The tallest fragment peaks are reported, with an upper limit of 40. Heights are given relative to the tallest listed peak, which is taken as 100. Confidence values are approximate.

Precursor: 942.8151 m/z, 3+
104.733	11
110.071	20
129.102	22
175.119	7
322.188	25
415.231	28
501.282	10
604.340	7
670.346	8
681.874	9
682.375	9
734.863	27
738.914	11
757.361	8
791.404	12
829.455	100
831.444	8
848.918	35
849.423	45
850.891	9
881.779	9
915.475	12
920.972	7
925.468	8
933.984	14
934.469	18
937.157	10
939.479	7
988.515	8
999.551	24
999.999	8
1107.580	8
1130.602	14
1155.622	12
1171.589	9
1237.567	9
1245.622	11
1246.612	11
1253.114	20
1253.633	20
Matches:
1. ALHYEIQRQAEELDMGIPQIQSTR (very likely)
Molecular formula: C121H196N36O40S; Calculated mass: 2825.4130 Da; Backbone bonds with an ion: 10 of 23; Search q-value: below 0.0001; Protein match: Aspartyl/glutamyl-tRNA(Asn/Gln) amidotransferase subunit B (gatB, B2UMA7); Protein positions: 237-260; Residues the ladder does not order: A1-H3, E5-E11, G16-I17, P18-Q19, I20-T23
Fragment assignments:
mz,ion
829.455,y7
849.423,b14²⁺ M+1
848.918,b14²⁺
415.231,y7²⁺
734.863,b12²⁺
322.188,b3
999.551,y9
110.071,immonium H
1253.114,y21²⁺
1130.602,y10
791.404,b13²⁺
1245.622,y11
1171.589,y20²⁺
670.346,b11²⁺
604.340,y5
175.119,y1

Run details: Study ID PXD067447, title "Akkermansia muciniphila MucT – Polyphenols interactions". Source species: Akkermansia muciniphila ATCC BAA-835. Sample details: strain: MucT (ATCC BAA-835); material: cells; medium: basal medium; treatment: vehicle control; time: 12 h. The proteins had been digested by trypsin. The spectra come from Orbitrap Exploris 480, and fragmentation was by HCD.